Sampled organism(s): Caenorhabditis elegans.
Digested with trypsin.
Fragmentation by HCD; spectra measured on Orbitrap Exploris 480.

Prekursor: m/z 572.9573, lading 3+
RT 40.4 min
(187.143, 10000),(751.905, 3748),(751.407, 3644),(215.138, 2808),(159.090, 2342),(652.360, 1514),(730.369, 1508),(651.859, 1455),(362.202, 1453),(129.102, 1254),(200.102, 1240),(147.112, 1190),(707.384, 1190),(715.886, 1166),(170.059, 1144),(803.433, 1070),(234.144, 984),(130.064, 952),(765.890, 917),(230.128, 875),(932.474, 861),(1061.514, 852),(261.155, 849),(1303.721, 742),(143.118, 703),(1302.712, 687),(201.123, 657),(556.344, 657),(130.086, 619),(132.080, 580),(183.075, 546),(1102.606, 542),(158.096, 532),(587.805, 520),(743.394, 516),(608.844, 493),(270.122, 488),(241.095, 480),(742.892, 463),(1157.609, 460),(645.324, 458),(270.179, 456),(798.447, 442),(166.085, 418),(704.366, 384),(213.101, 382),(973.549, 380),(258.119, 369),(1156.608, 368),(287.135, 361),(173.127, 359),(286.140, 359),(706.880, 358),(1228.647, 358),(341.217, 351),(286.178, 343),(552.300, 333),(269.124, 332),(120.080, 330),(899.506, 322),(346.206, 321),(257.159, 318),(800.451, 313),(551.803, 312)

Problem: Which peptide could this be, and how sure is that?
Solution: WAGLDLEEGTIRDNK
Match confidence: high
Alternative assignments: none

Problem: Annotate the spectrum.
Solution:
  129.102 y1-H2O
  130.086 y1-NH3
  147.112 y1
  159.090 W immonium
  230.128 a2
  258.119 b2
  261.155 y2
  286.140 internal GLD
  587.805 y10^2
  645.324 y11^2
  730.369 y13^2
  765.890 y14^2
  803.433 y7
  932.474 y8
  1061.514 y9

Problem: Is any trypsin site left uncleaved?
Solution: No cut occurred after R12, so the count is 1.

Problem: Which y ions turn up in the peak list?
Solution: y1, y2, y7, y8, y9, y10, y11, y13 and y14.